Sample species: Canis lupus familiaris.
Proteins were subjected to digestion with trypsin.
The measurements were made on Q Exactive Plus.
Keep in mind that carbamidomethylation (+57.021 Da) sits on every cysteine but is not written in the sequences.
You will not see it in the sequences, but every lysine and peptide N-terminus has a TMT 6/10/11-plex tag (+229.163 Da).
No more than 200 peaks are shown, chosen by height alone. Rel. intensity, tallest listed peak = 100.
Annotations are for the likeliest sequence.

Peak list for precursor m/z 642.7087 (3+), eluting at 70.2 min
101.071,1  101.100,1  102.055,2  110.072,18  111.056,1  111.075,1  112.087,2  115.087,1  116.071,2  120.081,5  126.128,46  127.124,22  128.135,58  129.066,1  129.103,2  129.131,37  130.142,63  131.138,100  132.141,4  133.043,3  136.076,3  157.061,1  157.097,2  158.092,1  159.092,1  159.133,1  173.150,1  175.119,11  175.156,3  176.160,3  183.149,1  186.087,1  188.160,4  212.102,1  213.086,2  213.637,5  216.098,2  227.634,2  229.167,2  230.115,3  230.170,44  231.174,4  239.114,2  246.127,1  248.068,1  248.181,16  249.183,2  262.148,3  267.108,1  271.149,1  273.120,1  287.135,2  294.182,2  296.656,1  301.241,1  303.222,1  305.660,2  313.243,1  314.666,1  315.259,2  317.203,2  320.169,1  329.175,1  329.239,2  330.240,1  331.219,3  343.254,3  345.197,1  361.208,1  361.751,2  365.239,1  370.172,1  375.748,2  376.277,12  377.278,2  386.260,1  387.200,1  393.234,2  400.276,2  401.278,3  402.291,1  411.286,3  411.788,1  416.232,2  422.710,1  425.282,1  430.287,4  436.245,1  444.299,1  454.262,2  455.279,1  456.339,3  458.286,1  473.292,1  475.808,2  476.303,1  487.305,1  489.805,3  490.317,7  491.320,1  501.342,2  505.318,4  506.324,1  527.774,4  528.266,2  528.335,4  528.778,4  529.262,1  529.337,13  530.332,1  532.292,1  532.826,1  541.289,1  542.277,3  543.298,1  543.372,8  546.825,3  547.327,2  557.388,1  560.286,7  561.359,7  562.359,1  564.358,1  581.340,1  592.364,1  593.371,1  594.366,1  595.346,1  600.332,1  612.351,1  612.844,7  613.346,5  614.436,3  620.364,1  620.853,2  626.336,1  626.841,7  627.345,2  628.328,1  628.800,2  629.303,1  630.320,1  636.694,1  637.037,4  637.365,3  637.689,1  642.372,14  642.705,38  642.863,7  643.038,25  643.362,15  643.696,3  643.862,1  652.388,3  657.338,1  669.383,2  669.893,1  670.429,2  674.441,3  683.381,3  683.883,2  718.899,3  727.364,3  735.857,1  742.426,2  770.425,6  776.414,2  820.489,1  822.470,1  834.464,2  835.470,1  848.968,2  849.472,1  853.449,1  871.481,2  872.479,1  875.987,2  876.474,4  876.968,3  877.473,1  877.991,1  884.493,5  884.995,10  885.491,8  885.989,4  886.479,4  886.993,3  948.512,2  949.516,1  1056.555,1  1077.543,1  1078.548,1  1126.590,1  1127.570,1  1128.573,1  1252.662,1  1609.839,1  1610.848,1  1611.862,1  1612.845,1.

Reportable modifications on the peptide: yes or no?
Modifications to report: none.

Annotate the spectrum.
376.277 = y1, 490.317 = y2, 561.359 = y3, 674.441 = y4, 834.464 = y5, 948.512 = y6, 1077.543 = y7, 393.234 = b1, 375.748 = b2 2+, 425.282 = b3 2+, 489.805 = b4 2+, 546.825 = b5 2+, 1252.662 = b6, 626.841 = b6 2+, 683.381 = b7 2+, 718.899 = b8 2+, 473.292 = y2-NH3, 365.239 = a1, 636.694 = p-H2O 3+, 637.037 = p-NH3 3+, 642.705 = p 3+, 102.055 = E immonium, 133.043 = C(cam) immonium, 136.076 = Y immonium, 230.170 = whole tag, 126.128 = reporter ion, 127.124 = reporter ion, 128.135 = reporter ion, 129.131 = reporter ion, 130.142 = reporter ion, 131.138 = reporter ion, 132.141 = reporter ion isotope, 231.174 = whole tag isotope, 377.278 = y1 isotope, 491.320 = y2 isotope, 547.327 = b5 2+ isotope, 562.359 = y3 isotope, 627.345 = b6 2+ isotope, 637.365 = p-NH3 3+ isotope, 643.038 = p 3+ isotope, 683.883 = b7 2+ isotope, 835.470 = y5 isotope, 949.516 = y6 isotope, 1078.548 = y7 isotope

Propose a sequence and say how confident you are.
YKVENCLANK
Est. probability: 99%